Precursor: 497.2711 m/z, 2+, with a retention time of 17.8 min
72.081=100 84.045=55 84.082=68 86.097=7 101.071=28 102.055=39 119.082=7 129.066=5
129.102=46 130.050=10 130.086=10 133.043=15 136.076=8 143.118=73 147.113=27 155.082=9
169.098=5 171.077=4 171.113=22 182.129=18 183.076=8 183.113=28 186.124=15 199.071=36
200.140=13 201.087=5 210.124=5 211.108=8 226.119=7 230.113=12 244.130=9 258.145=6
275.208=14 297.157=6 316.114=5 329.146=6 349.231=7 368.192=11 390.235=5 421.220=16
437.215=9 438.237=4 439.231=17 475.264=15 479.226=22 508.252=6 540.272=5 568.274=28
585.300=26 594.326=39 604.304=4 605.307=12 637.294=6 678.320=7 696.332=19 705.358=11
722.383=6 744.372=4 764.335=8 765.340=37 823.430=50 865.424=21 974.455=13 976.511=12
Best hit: AVTQGFDKK
Est. probability: 99%
Modified residues: none
Molecular formula: C44H72N12O14
Error: -1.5 ppm
Cleavages seen: 6 of 8
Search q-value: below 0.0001
Peaks accounted for:
72.08: imm(V)
143.12: a2
84.08: imm(K-NH3)
84.05: imm(Q-NH3)
823.43: y7
129.10: y1-H2O
594.33: y5
101.07: imm(Q)
147.11: y1
171.11: b2
439.23: b5-H2O
275.21: y2
705.36: y6-NH3
130.09: y1-NH3
722.38: y6
390.24: y3
604.30: b6

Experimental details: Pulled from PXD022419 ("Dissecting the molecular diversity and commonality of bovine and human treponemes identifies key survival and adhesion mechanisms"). Proteins were cut into peptides with trypsin. Tandem mass spectra were obtained on Q Exactive.